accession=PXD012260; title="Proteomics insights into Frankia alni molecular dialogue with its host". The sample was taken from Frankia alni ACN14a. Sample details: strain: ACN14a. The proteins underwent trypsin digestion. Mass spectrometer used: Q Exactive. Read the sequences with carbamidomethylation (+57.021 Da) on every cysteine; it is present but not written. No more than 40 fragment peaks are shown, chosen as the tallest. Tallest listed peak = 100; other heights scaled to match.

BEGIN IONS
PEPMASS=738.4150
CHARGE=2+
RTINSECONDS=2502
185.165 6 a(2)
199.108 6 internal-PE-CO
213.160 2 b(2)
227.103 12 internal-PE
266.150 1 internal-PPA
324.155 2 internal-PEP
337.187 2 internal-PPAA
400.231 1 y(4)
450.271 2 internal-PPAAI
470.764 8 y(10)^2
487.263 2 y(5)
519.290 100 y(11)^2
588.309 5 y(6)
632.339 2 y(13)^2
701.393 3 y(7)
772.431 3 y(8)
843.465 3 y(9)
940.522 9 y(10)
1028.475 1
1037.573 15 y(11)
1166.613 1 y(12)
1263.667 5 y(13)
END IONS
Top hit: LVPEPPAAITSPAGR
Confidence in the match: 0.99
PTMs: none; Elemental formula: C66H110N18O20; Monoisotopic mass: 1474.8144 Da; Matched intensity: 99%; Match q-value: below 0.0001; Source protein: Valine--tRNA ligase (valS, Q0RP11); Taxon: Frankia alni